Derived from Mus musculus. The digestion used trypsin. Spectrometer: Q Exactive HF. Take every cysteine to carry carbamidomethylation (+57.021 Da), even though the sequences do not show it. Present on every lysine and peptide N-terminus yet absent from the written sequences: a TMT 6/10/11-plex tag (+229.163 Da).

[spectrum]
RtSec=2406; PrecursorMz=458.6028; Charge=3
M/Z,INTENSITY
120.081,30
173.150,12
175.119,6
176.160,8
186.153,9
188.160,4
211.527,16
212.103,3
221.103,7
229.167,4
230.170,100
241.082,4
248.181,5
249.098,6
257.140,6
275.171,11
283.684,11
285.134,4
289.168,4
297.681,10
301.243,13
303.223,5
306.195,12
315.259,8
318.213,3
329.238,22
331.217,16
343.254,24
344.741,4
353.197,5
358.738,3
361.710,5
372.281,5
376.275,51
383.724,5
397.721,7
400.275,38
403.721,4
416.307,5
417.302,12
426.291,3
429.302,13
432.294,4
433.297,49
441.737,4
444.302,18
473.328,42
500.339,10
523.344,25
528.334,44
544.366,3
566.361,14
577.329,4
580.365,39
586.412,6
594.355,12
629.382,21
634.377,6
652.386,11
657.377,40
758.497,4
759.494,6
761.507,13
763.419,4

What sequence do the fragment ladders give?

The uncharged mass of the precursor at m/z 458.6028 (3+) is 1372.787 Da.

y-ion series, C-terminus onward, starting at 19.018 (water plus a proton):
y1 376.275: +357.257 = K(+229.16)
y2 433.297: +57.022 = G
y3 580.365: +147.068 = F
Spacing between the final y ion and MH+: 793.43 = a gap (residues unknown)

b ions in order from the N-terminus, measured from a proton (1.007):
b1 329.238: +328.231 = V with the terminal +229.16
b2 400.275: +71.037 = A
b3 528.334: +128.059 = Q
b4 657.377: +129.043 = E

Between the cleavages of b 657.377 and y 580.365, by the precursor mass: 137.06 = H

The matched sequence, VAQEHFGK, has a theoretical mass of 1372.787 Da.

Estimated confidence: 99%
Ion assignments:
120.081 immonium F
230.170 tag ion
301.243 a1
329.238 b1
372.281 a2
376.275 y1
397.721 b5^2
400.275 b2
433.297 y2
500.339 a3
528.334 b3
580.365 y3
629.382 a4
657.377 b4